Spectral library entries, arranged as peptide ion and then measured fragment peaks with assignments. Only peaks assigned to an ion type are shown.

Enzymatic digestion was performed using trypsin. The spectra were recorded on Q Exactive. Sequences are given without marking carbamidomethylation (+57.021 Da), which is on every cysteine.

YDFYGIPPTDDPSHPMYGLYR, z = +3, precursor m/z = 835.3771
175.12	4 [y1]
195.11	2 [int. PP]
251.10	1 [a2]
263.10	1 [int. DF]
279.10	8 [b2]
283.14	5 [int. FY-CO]
311.14	2 [int. FY]
368.16	2 [int. FYG]
411.19	6 [int. PPTD]
426.17	2 [b3]
429.16	4 [int. PTDD]
483.19	4 [int. DFYG]
508.29	2 [y4]
526.21	20 [int. PPTDD]
671.35	1 [y5]
864.90	2 [y15-NH3^2]
899.44	34 [y7]
1036.50	2 [y8]
1220.59	45 [y10]
1335.62	3 [y11]
1648.73	14 [y14]
1745.80	100 [y15]
Confidence in the match: 98%

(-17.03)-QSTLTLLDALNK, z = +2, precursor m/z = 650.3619
101.07	4 [imm(Q)]
129.10	27 [y1-H2O]
130.09	9 [y1-NH3]
147.11	9 [y1]
157.13	2 [int. AL-CO]
181.06	2 [b2-H2O]
185.13	2 [int. AL]
187.07	6 [int. DA]
187.14	19 [int. TL-CO]
197.13	8 [int. TL-H2O]
199.18	5 [int. LL-CO]
215.14	20 [int. TL]
227.18	5 [int. LL]
228.14	5 [int. LN]
229.12	9 [int. LD]
243.15	3 [y2-H2O]
244.13	21 [y2-NH3]
261.16	44 [y2]
272.12	12 [a3]
282.11	7 [b3-H2O]
298.18	9 [int. TLT-H2O]
300.12	9 [b3]
300.16	24 [int. LDA]
310.21	2 [int. LTL-H2O]
316.19	4 [int. TLT]
328.22	2 [int. LTL]
342.20	8 [int. LLD]
357.21	3 [y3-NH3]
374.24	19 [y3]
385.21	26 [a4]
395.19	3 [b4-H2O]
413.20	19 [b4]
413.24	18 [int. LLDA]
443.25	2 [int. TLLD]
445.28	40 [y4]
496.24	100 [b5-H2O]
514.25	39 [b5]
543.28	3 [y5-NH3]
560.31	55 [y5]
609.32	18 [b6-H2O]
641.36	2 [p-H2O^2]
656.37	2 [y6-NH3]
673.39	80 [y6]
786.47	66 [y7]
837.44	2 [b8-H2O]
887.52	73 [y8]
Confidence in the match: 99%